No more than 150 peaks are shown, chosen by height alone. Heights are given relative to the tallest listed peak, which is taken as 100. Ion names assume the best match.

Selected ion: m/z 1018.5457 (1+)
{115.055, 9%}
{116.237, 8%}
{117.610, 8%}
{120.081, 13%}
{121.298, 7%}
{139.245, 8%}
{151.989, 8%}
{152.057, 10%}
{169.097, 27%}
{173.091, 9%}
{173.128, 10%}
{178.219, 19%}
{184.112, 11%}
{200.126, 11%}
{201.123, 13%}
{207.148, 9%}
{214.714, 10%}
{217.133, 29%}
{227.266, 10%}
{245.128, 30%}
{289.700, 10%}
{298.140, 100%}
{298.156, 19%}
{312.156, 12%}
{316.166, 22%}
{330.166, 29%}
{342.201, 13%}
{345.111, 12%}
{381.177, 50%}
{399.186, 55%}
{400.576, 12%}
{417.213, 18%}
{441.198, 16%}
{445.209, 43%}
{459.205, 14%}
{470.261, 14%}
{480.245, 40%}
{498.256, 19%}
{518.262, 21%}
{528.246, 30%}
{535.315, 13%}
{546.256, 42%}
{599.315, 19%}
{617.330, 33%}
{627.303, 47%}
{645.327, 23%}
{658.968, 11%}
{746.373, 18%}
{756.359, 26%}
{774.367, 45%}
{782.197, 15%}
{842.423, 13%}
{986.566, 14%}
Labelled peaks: 120.081 is immonium F, 217.133 is a2, 245.128 is b2, 298.140 is PAE internal, 312.156 is ETV-H2O internal, 316.166 is b3, 330.166 is ETV internal, 342.201 is VEL internal, 399.186 is PAET internal, 417.213 is a4, 445.209 is b4, 498.256 is PAETV internal, 518.262 is a5, 528.246 is b5-H2O, 546.256 is b5, 617.330 is a6, 627.303 is PAETVE internal, 645.327 is b6, 746.373 is a7, 756.359 is b7-H2O, 774.367 is b7
Suggested sequence: FPAETVELL (confidence 99%)
Modifications: none | Chemical formula: C48H75N9O15 | Bonds covered: 6 of 8 | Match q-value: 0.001 | Neutral mass: 1017.538 Da

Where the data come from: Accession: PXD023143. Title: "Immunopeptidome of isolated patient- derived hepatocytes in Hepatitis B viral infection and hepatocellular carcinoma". Sample from Homo sapiens. Sample conditions: extract: HLA-I bound peptides (immunoprecipitation). Take into account that no protease digestion was applied to these peptides. Instrument and fragmentation method: Orbitrap Fusion Lumos, HCD.